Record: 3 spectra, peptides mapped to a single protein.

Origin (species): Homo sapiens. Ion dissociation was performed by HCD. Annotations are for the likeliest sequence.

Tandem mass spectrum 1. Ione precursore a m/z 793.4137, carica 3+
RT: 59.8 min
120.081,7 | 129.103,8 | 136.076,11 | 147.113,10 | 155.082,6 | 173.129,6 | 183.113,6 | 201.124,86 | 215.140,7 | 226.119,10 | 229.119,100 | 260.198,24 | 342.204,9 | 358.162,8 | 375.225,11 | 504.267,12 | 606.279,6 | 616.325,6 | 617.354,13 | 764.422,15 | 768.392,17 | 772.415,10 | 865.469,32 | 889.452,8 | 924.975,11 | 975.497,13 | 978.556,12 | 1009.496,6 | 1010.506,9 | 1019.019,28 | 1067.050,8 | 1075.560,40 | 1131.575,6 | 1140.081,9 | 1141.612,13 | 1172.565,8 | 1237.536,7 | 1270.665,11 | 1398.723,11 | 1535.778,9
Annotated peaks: 147.113 -> y1+, 260.198 -> y2+, 375.225 -> y3+, 504.267 -> y4+, 617.354 -> y5+, 764.422 -> y6+, 865.469 -> y7+, 978.556 -> y8+, 1141.612 -> y9+, 1270.665 -> y10+, 1398.723 -> y11+, 1535.778 -> y12+, 768.392 -> y12++, 889.452 -> y14++, 924.975 -> y15++, 975.497 -> y16++, 1019.019 -> y17++, 1075.560 -> y18++, 1140.081 -> y19++, 229.119 -> b2+, 342.204 -> b3+, 129.103 -> y1-H2O+, 1010.506 -> y17-NH3++, 1067.050 -> y18-NH3++, 1131.575 -> y19-NH3++, 201.124 -> a2+, 215.140 -> internal-IT, 358.162 -> internal-LED, 120.081 -> imm F, 136.076 -> imm Y
Interpretation: VELSTALEHQEYITFLEDLK
Certainty: 99%
Runners-up: none

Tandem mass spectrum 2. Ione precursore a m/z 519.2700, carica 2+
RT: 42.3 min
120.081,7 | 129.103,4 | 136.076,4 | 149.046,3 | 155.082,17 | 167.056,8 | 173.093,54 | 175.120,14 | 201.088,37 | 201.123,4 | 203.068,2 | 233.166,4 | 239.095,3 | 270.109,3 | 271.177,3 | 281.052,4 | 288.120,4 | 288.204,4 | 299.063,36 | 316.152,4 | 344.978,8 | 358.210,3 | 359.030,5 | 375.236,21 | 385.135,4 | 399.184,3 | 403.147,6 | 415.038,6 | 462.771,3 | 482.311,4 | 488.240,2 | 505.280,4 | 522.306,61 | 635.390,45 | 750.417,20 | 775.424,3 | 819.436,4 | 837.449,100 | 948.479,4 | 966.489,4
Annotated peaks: 175.120 -> y1+, 288.204 -> y2+, 375.236 -> y3+, 522.306 -> y4+, 635.390 -> y5+, 750.417 -> y6+, 837.449 -> y7+, 966.489 -> y8+, 201.088 -> b2+, 288.120 -> b3+, 403.147 -> b4+, 271.177 -> y2-NH3+, 358.210 -> y3-NH3+, 505.280 -> y4-NH3+, 819.436 -> y7-H2O+, 948.479 -> y8-H2O+, 270.109 -> b3-H2O+, 385.135 -> b4-H2O+, 173.093 -> a2+, 201.123 -> internal-SI, 203.068 -> internal-SD, 316.152 -> internal-SDI, 120.081 -> imm F
Interpretation: AESDIFSIR
Certainty: 99%
Runners-up: none

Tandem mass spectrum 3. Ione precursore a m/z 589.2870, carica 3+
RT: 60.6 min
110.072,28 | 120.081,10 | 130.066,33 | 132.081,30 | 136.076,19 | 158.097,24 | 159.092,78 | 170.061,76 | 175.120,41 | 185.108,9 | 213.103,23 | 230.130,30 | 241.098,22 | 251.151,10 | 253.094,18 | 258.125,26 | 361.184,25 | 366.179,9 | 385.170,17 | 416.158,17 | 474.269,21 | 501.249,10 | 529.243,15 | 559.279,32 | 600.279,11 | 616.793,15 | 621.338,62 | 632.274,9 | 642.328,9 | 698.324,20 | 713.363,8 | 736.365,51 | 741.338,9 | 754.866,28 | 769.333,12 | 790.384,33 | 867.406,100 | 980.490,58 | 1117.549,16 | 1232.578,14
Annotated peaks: 175.120 -> y1+, 361.184 -> y3+, 474.269 -> y4+, 621.338 -> y5+, 736.365 -> y6+, 867.406 -> y7+, 980.490 -> y8+, 1117.549 -> y9+, 559.279 -> y9++, 1232.578 -> y10+, 616.793 -> y10++, 698.324 -> y11++, 754.866 -> y12++, 790.384 -> y13++, 258.125 -> b2+, 230.130 -> a2+, 251.151 -> internal-HL, 253.094 -> internal-DH, 366.179 -> internal-DHL, 416.158 -> internal-YDH, 529.243 -> internal-LYDH, 110.072 -> imm H, 120.081 -> imm F, 136.076 -> imm Y, 159.092 -> imm W
Interpretation: WALYDHLMDFLADR
Certainty: 99%
Runners-up: none

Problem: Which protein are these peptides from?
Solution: Complement component 1 Q subcomponent-binding protein, mitochondrial (C1QBP, Q07021).

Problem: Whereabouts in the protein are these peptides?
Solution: AESDIFSIR (199-207), WALYDHLMDFLADR (233-246), VELSTALEHQEYITFLEDLK (257-276).

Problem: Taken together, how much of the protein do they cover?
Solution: The peptides cover 43 of the 282 residues, i.e. 15%.